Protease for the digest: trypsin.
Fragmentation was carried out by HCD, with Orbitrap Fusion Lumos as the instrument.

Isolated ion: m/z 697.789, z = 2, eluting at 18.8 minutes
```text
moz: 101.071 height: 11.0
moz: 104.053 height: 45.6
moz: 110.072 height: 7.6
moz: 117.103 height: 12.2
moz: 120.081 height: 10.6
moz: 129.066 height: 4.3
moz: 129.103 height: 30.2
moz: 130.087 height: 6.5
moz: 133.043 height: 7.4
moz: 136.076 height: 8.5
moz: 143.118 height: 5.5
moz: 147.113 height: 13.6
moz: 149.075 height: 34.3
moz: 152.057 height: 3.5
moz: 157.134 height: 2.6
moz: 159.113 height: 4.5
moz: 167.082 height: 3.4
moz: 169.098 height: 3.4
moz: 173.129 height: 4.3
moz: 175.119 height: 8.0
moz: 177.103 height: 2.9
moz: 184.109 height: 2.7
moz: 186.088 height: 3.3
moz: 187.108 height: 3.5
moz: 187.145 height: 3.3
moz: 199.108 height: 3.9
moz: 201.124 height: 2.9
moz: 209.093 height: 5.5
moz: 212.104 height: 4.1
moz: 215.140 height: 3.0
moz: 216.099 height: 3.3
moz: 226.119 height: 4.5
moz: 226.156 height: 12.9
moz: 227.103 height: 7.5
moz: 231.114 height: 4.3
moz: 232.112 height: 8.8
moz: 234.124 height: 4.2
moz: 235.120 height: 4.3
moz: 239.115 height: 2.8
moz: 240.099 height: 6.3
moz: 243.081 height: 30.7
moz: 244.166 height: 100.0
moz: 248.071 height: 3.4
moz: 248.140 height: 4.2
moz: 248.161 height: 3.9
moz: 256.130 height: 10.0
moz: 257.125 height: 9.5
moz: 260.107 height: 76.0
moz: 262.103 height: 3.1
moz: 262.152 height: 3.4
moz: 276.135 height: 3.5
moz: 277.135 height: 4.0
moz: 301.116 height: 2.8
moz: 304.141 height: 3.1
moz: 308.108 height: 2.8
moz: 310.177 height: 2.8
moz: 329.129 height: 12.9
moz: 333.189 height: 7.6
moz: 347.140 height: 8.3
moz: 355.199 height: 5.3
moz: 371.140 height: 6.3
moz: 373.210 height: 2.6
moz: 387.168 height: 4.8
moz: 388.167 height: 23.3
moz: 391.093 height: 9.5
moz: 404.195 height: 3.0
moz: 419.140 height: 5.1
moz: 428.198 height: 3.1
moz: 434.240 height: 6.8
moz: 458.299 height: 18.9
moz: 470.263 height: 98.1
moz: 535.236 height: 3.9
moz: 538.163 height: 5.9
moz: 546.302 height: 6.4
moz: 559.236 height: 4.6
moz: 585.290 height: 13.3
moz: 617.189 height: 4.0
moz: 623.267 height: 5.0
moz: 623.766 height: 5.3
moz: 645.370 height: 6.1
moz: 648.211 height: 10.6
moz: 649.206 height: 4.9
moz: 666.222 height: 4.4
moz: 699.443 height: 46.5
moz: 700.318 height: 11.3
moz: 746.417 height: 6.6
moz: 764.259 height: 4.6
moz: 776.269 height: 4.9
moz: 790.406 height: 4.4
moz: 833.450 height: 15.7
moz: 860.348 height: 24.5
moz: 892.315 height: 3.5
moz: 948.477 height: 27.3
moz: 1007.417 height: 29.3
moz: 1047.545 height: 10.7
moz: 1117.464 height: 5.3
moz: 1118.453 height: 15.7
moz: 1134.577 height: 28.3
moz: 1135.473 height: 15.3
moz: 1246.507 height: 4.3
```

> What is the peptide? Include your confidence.
MQQFC(cam)DDPEPK - secure

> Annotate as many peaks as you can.
147.113: y1 +K, 244.166: y2 +P, 373.210: y3 +E, 470.263: y4 +P, 585.290: y5 +D, 700.318: y6 +D, 860.348: y7 +C(cam), 1007.417: y8 +F, 1135.473: y9 +Q, 260.107: b2 +MQ, 388.167: b3 +Q, 535.236: b4 +F, 129.103: y1-H2O, 130.087: y1-NH3, 226.156: y2-H2O, 355.199: y3-H2O, 1117.464: y9-H2O, 1118.453: y9-NH3, 559.236: y9-H2O++, 1246.507: y10-NH3, 623.267: y10-H2O++, 243.081: b2-NH3, 371.140: b3-NH3, 232.112: a2, 199.108: int(PE-CO), 209.093: int(PE-H2O), 227.103: int(PE), 248.140: int(QF-CO), 257.125: int(QQ), 276.135: int(QF), 308.108: int(FC(cam)), 391.093: int(C(cam)DD), 404.195: int(QQF), 538.163: int(FC(cam)DD), 101.071: imm Q, 104.053: imm M, 120.081: imm F, 133.043: imm C(cam), 623.766: y10-H2O++ M+1

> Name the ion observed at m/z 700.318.
You are looking at y6 at m/z 700.318, which corresponds to the last 6 residues (DDPEPK), charge 1+.

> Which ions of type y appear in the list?
y1, y2, y3, y4, y5, y6, y7, y8 and y9.

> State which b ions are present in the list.
b2, b3 and b4.

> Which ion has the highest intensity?
m/z 244.166 is due to y2, that is, the last 2 residues (PK), charge 1+.